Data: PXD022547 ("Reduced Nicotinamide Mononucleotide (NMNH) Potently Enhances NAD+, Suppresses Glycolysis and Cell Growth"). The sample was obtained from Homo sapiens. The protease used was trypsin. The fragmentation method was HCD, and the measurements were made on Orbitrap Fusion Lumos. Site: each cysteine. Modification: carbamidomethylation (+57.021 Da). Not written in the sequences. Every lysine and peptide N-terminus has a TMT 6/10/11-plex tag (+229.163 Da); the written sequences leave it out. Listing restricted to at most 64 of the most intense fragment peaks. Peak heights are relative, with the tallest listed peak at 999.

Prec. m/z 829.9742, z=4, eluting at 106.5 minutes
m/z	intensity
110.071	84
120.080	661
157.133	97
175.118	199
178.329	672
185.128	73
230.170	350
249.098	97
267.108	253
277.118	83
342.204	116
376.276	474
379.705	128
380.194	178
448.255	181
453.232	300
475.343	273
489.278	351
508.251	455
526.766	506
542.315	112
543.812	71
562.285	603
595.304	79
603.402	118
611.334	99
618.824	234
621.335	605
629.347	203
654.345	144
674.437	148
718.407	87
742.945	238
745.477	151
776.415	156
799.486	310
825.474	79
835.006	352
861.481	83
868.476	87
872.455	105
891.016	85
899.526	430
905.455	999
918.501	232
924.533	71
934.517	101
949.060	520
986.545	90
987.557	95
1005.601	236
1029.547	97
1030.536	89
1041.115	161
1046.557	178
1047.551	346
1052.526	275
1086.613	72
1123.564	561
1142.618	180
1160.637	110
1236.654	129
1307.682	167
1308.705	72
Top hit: GPGTSFEFALAIVEALN(-nh3)GKEVAAQVK - moderate
Peak identities:
* 120.080 = immonium F
* 157.133 = internal AL-CO
* 185.128 = internal AL
* 230.170 = whole tag
* 277.118 = internal FE
* 342.204 = internal IVE
* 376.276 = y1
* 475.343 = y2
* 542.315 = b4
* 603.402 = y3
* 611.334 = b5-H2O
* 629.347 = b5
* 674.437 = y4
* 742.945 = y10++
* 745.477 = y5
* 776.415 = b6
* 799.486 = y11++
* 825.474 = precursor-H2O++++
* 835.006 = y12++
* 891.016 = y13-NH3++
* 899.526 = y13++
* 905.455 = b7
* 949.060 = y14++
* 1005.601 = y15++
* 1041.115 = y16++
* 1052.526 = b8
* 1123.564 = b9
* 1236.654 = b10
* 1307.682 = b11